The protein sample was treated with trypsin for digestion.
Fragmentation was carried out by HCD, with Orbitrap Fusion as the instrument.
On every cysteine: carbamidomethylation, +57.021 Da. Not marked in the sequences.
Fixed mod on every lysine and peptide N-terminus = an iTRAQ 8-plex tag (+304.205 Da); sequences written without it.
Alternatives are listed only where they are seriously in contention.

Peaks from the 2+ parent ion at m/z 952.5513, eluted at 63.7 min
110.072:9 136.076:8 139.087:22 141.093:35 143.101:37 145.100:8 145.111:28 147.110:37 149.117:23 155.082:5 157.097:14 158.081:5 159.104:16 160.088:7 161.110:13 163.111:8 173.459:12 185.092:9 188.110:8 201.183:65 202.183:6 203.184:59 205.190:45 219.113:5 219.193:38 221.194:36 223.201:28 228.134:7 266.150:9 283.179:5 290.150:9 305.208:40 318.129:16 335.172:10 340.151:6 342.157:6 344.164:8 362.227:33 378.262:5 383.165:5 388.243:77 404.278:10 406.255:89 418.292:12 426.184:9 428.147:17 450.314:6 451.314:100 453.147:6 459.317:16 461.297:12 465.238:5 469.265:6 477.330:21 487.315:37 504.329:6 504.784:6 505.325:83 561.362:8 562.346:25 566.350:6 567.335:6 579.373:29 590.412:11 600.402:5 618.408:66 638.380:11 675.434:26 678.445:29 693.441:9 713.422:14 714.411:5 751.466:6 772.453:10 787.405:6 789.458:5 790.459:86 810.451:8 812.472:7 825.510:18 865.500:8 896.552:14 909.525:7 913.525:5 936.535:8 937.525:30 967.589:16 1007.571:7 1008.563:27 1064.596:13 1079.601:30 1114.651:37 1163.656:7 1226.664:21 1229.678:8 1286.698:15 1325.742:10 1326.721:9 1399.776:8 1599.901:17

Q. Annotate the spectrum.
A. 219.113 -> internal FA, 228.134 -> internal VQ, 290.150 -> internal FAA, 378.262 -> a1+, 406.255 -> b1+, 451.314 -> y1+, 477.330 -> a2+, 487.315 -> b2-H2O+, 505.325 -> b2+, 561.362 -> y2-H2O+, 562.346 -> y2-NH3+, 579.373 -> y2+, 590.412 -> a3+, 600.402 -> b3-H2O+, 618.408 -> b3+, 675.434 -> b4+, 678.445 -> y3+, 772.453 -> b5-H2O+, 790.459 -> b5+, 825.510 -> y4+, 896.552 -> y5+, 909.525 -> a6+, 937.525 -> b6+, 967.589 -> y6+, 1008.563 -> b7+, 1079.601 -> b8+, 1114.651 -> y7+, 1226.664 -> b9+, 1229.678 -> y8+, 1286.698 -> y9+, 1325.742 -> b10+, 1399.776 -> y10+

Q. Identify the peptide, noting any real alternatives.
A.
#1 TVLGN(deam)FAAFVQK (prob. 99%)

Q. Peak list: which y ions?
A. y1, y2, y3, y4, y5, y6, y7, y8, y9 and y10.

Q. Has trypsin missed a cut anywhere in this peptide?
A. No missed sites.

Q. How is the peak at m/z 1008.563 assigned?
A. m/z 1008.563 represents b7+, namely the first 7 residues (TVLGNFA), charge 1+.

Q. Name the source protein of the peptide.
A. Albumin (ALB, P08835), residues 569 to 580 (other genes whose proteins hold it: 24).